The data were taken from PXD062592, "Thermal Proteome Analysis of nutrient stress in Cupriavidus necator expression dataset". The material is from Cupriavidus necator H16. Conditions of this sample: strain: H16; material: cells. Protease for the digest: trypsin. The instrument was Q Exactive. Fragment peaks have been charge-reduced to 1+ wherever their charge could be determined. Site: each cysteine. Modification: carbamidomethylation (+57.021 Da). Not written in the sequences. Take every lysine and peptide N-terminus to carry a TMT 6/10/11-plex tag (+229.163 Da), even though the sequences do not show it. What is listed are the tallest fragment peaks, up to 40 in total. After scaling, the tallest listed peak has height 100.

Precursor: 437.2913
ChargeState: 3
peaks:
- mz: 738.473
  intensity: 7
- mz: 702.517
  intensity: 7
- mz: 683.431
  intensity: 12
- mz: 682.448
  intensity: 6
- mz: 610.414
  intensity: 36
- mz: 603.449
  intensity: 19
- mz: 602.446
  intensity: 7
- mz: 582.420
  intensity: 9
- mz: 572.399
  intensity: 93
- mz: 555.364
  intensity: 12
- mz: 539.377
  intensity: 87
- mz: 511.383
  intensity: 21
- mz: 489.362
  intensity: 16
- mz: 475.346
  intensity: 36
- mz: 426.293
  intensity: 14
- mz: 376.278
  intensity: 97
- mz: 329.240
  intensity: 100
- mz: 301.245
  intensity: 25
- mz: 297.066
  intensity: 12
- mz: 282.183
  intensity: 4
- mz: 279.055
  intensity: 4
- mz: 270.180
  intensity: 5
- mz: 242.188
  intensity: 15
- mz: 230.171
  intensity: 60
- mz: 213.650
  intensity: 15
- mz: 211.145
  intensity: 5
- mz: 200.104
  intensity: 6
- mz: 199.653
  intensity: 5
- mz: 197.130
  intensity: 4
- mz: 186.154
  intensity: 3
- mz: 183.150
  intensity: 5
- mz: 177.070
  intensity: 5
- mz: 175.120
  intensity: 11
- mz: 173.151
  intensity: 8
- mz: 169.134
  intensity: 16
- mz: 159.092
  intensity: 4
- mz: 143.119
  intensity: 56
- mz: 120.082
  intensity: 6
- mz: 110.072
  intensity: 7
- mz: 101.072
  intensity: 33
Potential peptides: {"VPLAQPVK": "high"}
Modified residues: only the fixed ones
Formula: C56[13C]8H110N12[15N]2O14
Monoisotopic mass: 1308.8535 Da
Matched intensity: 76%
Bonds covered: 7 of 7
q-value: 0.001
Observed mass: 1308.852 Da
Order not fixed by the main ion series: none
Annotated peaks: 376.278 = y1 | 475.346 = y2 | 572.399 = y3 | 329.240 = b1 | 426.293 = b2 | 539.377 = b3 | 610.414 = b4 | 738.473 = b5 | 682.448 = y4-H2O | 683.431 = y4-NH3 | 301.245 = a1 | 511.383 = a3 | 582.420 = a4 | 169.134 = internal-PV-CO | 183.150 = internal-PL-CO | 197.130 = internal-PV | 200.104 = internal-AQ | 211.145 = internal-PL | 282.183 = internal-PLA | 101.072 = Imm-Q | 230.171 = intact tag